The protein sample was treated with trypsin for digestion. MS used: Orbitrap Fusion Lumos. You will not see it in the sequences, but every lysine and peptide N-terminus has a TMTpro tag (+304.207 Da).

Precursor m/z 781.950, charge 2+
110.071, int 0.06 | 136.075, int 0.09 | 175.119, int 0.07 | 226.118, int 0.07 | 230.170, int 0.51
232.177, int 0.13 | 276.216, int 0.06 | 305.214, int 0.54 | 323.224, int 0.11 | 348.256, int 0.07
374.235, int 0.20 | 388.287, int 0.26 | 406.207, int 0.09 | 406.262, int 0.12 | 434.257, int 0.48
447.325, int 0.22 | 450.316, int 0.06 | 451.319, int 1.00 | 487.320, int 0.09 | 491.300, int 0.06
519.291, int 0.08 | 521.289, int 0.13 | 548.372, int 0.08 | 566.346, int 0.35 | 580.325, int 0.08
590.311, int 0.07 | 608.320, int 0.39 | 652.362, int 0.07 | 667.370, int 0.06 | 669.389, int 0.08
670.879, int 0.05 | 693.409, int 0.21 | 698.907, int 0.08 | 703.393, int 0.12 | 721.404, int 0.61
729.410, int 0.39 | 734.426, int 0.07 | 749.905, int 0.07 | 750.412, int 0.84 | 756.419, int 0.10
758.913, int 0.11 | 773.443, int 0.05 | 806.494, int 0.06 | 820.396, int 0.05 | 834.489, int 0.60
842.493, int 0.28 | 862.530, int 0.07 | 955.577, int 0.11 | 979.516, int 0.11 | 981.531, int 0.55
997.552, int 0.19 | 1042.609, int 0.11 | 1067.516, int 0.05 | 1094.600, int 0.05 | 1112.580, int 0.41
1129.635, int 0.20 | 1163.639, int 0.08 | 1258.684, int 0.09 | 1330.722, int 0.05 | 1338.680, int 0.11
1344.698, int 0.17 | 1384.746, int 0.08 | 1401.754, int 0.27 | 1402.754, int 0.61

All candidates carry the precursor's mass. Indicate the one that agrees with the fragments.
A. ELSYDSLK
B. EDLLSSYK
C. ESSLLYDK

Best fit: C
Per candidate, the matched b and y ions number 4 for A, 4 for B and 14 for C.

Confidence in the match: firm
Peak labels: 451.32 is y1, 721.40 is b4, 834.49 is b5, 305.21 is cleaved tag, 434.26 is b1, 1112.58 is b7, 729.41 is y3, 608.32 is b3, 566.35 is y2, 842.49 is y4, 693.41 is a4, 1129.64 is y7, 997.55 is b6, 521.29 is b2, 703.39 is b4-H2O, 406.26 is a1, 955.58 is y5, 1042.61 is y6, 136.08 is imm Y, 580.33 is a3, 590.31 is b3-H2O, 806.49 is a5